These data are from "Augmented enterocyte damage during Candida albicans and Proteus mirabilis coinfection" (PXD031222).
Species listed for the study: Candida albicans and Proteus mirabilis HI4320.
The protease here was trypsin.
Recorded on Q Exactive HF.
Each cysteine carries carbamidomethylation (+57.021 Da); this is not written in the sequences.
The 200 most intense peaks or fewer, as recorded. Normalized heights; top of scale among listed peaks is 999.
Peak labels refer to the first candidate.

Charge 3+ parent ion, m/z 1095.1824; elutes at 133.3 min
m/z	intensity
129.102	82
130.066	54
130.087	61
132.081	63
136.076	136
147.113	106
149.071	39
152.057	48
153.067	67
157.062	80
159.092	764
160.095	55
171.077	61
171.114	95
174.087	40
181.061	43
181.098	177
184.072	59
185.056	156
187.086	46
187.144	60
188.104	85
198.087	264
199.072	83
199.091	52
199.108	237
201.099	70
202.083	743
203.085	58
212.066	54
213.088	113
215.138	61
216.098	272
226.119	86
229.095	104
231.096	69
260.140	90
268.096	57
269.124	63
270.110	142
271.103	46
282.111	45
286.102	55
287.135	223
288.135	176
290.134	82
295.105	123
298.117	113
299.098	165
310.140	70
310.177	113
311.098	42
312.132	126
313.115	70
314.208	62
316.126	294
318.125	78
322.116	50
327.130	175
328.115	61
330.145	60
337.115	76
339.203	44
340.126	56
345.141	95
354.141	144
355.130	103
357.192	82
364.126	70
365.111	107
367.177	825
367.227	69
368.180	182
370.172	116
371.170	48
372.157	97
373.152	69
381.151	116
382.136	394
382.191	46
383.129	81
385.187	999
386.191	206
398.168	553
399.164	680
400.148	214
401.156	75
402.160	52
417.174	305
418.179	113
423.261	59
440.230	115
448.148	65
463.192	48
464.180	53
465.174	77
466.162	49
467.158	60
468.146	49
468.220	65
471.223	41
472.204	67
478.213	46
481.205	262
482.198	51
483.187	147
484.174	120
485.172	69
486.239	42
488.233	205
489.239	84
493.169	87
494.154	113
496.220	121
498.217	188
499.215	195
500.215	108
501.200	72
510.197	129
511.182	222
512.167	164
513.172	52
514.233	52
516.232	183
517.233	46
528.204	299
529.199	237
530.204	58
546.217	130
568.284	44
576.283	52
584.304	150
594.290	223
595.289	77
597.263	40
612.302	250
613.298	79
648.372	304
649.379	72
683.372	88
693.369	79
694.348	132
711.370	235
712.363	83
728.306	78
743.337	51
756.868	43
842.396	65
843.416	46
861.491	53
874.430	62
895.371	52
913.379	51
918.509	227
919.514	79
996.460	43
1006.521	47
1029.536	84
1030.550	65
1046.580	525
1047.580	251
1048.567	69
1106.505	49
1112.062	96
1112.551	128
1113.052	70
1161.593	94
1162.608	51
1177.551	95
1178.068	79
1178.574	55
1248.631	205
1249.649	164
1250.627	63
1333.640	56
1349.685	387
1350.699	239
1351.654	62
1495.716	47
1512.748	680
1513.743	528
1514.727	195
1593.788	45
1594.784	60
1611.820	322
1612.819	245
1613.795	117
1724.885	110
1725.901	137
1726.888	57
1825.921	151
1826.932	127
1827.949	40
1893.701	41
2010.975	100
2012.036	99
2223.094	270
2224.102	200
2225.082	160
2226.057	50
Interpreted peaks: 129.102 y_1-H2O; 130.087 y_1-NH3; 136.076 immonium Y; 147.113 y_1; 159.092 immonium W; 160.095 immonium W+i; 171.114 int(PT-CO); 174.087 a_2; 181.098 int(PT-H2O); 184.072 b_2-H2O; 185.056 b_2-NH3; 187.144 int(TL-CO); 188.104 int(NT-CO); 198.087 int(NT-H2O); 199.091 int(NT-H2O)+i; 199.108 int(PT); 201.099 int(NN-CO); 202.083 b_2; 203.085 b_2+i; 213.088 int(PD); 215.138 int(TL); 216.098 int(NT); 226.119 int(PQ); 229.095 int(NN); 231.096 int(TE); 260.140 int(TW-CO); 269.124 int(GQT-H2O); 270.110 int(PDG); 287.135 int(GQT); 288.135 int(TW); 290.134 int(WM-CO); 298.117 b_3-H2O; 299.098 b_3-NH3; 310.177 y_2; 314.208 int(TLV); 316.126 b_3; 318.125 int(WM); 327.130 int(NTE-H2O); 339.203 int(PQI); 345.141 int(NTE); 367.177 int(PTW-H2O); 368.180 int(PTW-H2O)+i; 385.187 int(PTW); 386.191 int(PTW)+i; 398.168 int(PDGQ); 399.164 b_4-H2O; 400.148 b_4-NH3; 402.160 int(DGQT); 417.174 b_4; 418.179 b_4+i; 423.261 y_3; 499.215 int(PDGQT); 500.215 int(PDGQT)+i; 514.233 int(EPTW); 516.232 int(PTWM); 517.233 int(PTWM)+i; 528.204 b_5-H2O; 530.204 int(WMPD); 546.217 b_5; 612.302 int(PDGQTL); 648.372 y_5; 649.379 y_5+i; 728.306 int(PTWMPD); 756.868 y_13(2+); 861.491 y_7; 913.379 b_8-NH3; 918.509 y_8; 919.514 y_8+i; 1029.536 y_9-NH3; 1046.580 y_9; 1047.580 y_9+i; 1112.062 y_20(2+); 1161.593 y_10; 1248.631 y_11; 1349.685 y_12; 1350.699 y_12+i; 1495.716 y_13-NH3; 1512.748 y_13; 1513.743 y_13+i; 1593.788 y_14-H2O; 1594.784 y_14-NH3; 1611.820 y_14; 1612.819 y_14+i; 1724.885 y_15; 1725.901 y_15+i; 1825.921 y_16; 1826.932 y_16+i; 1827.949 y_16+2i; 2223.094 y_20; 2224.102 y_20+i
Top hit: SNNTEPTWMPDGQTLVYTSDQGGRPQIYK [0.99]
Elemental formula: C142H215N39O49S
Theoretical neutral mass: 3282.5252 Da
Precursor mass error: +0.1 ppm
Bonds covered: 19 of 28
Protein: Tol-Pal system protein TolB (tolB, B4ESS4)